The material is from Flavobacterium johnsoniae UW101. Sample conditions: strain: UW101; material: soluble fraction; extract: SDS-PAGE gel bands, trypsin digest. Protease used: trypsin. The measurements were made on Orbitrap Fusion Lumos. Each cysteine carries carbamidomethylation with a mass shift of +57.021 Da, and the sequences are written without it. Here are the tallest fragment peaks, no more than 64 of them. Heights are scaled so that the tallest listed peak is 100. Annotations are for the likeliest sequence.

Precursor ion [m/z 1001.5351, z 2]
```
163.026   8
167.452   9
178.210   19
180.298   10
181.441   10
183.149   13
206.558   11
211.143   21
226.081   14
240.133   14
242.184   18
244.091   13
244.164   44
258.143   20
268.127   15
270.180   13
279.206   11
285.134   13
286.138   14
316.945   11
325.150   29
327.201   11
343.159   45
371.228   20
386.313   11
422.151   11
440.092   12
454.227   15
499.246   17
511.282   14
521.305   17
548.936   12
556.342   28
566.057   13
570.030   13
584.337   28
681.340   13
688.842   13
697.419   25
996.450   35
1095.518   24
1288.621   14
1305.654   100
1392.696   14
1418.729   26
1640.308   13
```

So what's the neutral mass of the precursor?
Take the m/z, subtract 1.00728, multiply what remains by 2, and you get 2001.056 Da.

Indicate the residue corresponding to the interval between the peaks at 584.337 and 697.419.
The gap comes to 113.082. The residue that fits is leucine or isoleucine (L/I), residue mass 113.084.

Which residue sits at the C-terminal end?
K, lysine.

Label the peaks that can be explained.
521.305 = y4, 681.340 = y5, 996.450 = y8, 1095.518 = y9, 1305.654 = y11, 1418.729 = y12, 242.184 = b2, 371.228 = b3, 584.337 = b5, 697.419 = b6, 1288.621 = y11-NH3, 556.342 = a5, 325.150 = int(ENV-H2O), 327.201 = int(NVL), 343.159 = int(ENV), 511.282 = int(PIVSN)

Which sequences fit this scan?
IKENVLPIVSNNCNFIK, 0.99

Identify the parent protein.
Peptidyl-dipeptidase Dcp (Fjoh_1608, A5FJI3), residues 441 to 457.

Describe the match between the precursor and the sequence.
Expected m/z 1001.5431; deviation -8.0 ppm.

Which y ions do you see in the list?
y4, y5, y8, y9, y11 and y12.